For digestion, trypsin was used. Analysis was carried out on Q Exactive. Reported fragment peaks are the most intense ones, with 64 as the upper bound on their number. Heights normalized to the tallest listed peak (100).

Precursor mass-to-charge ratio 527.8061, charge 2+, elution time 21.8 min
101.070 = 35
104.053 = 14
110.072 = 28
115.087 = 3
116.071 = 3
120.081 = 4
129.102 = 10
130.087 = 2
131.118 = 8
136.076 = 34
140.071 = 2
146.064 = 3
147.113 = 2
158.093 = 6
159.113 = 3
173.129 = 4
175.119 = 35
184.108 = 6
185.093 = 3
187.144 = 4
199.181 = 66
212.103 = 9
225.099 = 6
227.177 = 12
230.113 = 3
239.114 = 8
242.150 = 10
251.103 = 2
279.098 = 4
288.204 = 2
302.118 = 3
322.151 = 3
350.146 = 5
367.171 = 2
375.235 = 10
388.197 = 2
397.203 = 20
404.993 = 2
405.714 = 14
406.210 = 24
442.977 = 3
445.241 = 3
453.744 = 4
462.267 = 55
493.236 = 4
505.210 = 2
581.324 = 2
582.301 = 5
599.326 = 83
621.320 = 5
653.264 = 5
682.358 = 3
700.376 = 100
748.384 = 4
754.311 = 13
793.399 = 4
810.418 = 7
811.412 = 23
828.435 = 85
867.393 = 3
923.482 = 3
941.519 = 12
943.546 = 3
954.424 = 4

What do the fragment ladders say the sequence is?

Taking the precursor at m/z 527.8061 with its charge of 2+, we get a neutral mass of 1053.598 Da.

y series | from C-terminus | start H2O + H+ (19.018):
y1 175.119: +156.101 = R
y2 288.204: +113.085 = L/I
y3 375.235: +87.031 = S
y4 462.267: +87.032 = S
y5 599.326: +137.059 = H
y6 700.376: +101.050 = T
y7 828.435: +128.059 = Q
y8 941.519: +113.084 = L/I
From: last y ion; to: whole peptide (MH+); difference: 113.09 = L/I

The peptide in the match is LLQTHSSIR, at 1053.593 Da by calculation. The ladders do not distinguish L from I.

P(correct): 99%
Fragment ions: imm Q = 101.070, imm H = 110.072, y1-NH3 = 158.093, y1 = 175.119, a2 = 199.181, internal-QT-H2O = 212.103, internal-HS = 225.099, b2 = 227.177, internal-QT = 230.113, internal-TH = 239.114, internal-LQ = 242.150, y2 = 288.204, internal-QTH = 367.171, y3 = 375.235, y7-H2O++ = 405.714, y7-NH3++ = 406.210, y4-NH3 = 445.241, y4 = 462.267, y5-NH3 = 582.301, y5 = 599.326, y6-H2O = 682.358, y6 = 700.376, y7-H2O = 810.418, y7-NH3 = 811.412, y7 = 828.435, y8 = 941.519